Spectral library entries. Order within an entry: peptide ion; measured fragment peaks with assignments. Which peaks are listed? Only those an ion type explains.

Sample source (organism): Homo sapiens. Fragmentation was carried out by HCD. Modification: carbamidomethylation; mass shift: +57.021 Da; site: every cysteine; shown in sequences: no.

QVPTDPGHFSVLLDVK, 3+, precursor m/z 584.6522
110.07	5	immonium H
120.08	11	immonium F
129.10	11	y1-H2O
130.09	11	y1-NH3
147.11	23	y1
200.14	100	a2
210.12	17	b2-H2O
228.13	17	b2
246.18	31	y2
292.14	6	int(PGH)
296.13	11	int(PTD-H2O)
314.13	25	int(PTD)
361.21	10	y3
508.94	14	y14+++
529.31	14	y9++
557.82	12	y10++
578.65	9	precursor-H2O+++
587.38	8	y5
605.27	6	int(PTDPGH)
606.34	68	y11++
663.86	8	y12++
714.39	12	y13++
762.91	78	y14++
773.49	13	y7
920.55	11	y8
1211.68	17	y11
Confidence in the match: high

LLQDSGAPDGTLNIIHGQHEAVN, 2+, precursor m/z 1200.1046
101.07	30	immonium Q
199.18	33	a2
227.18	22	b2
242.15	16	int(LQ)
244.09	32	int(QD)
313.11	15	int(QDS-H2O)
329.18	20	int(TLN)
331.13	38	int(QDS)
355.23	27	b3
357.18	20	int(LQD)
442.27	12	a4
444.21	36	int(LQDS)
470.26	19	b4
539.29	15	b5-H2O
557.29	36	b5
569.27	27	y5
614.31	15	b6
657.36	21	a7
667.34	16	b7-H2O
685.35	55	b7
754.35	41	y7
849.42	14	y16-NH3++
857.93	33	y16++
874.38	16	y8-NH3
891.41	71	y8
965.48	15	y19++
1004.49	38	y9
1049.02	13	b20++
1049.52	21	b20++ 13C
1078.51	17	y21-NH3++
1084.54	21	b21++
1117.57	16	y10
1134.08	25	b22++
1191.60	27	precursor-NH3++
1214.59	12	y11-NH3
1231.62	23	y11
1344.70	11	y12
1485.76	16	y14-NH3
1502.78	38	y14
1645.85	12	b16
1697.83	40	y16-NH3
1714.85	100	y16
Confidence in the match: very high

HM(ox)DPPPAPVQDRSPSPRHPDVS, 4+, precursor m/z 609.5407
106.05	9	y1
110.07	23	immonium H
205.12	5	y2
213.09	6	int(DP)
249.09	8	b4++
285.10	10	b2
297.62	61	b5++
336.13	6	b3-CH4SO
346.15	9	b6++
363.20	4	int(PPPA)
400.13	31	b3
433.18	6	b4-CH4SO
497.18	56	b4
558.62	13	y15+++
617.82	4	y11++
647.00	9	y18+++
679.35	3	y19+++
679.68	5	y19+++ 13C
739.36	16	y13++
744.35	27	b20+++
762.33	19	b7
788.90	14	y14++
828.91	11	y15-NH3++
837.42	100	y15++
872.94	25	y16++
921.47	37	y17++
970.00	5	y18++
Confidence in the match: very high

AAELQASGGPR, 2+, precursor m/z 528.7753
101.07	6	immonium Q
102.06	15	immonium E
115.09	32	a2
143.08	71	b2
155.08	1	int(GP)
173.09	3	int(AE-CO)
175.12	5	y1
200.10	3	int(QA)
201.09	13	int(AE)
215.14	11	int(EL-CO)
225.12	7	int(EL-H2O)
237.13	3	y5++
242.15	11	int(LQ)
243.13	6	int(EL)
244.13	6	a3
254.11	1	b3-H2O
255.15	5	y2-NH3
272.12	61	b3
272.17	3	y2
312.17	1	y3-NH3
313.19	1	int(LQA)
314.17	4	int(AEL)
327.67	9	y7-H2O++
329.19	6	y3
336.68	3	y7++
353.18	10	int(ELQ-H2O)
357.21	6	a4
369.19	3	y4-NH3
371.19	1	int(ELQ)
385.21	11	b4
386.22	20	y4
393.22	3	y8++
442.23	2	int(AELQ)
473.25	45	y5
513.27	3	b5
526.27	2	y6-H2O
544.28	99	y6
584.31	2	b6
654.33	5	y7-H2O
655.32	17	y7-NH3
672.34	100	y7
768.40	4	y8-NH3
785.43	51	y8
896.46	8	y9-H2O
914.47	23	y9
985.51	1	y10
Confidence in the match: very high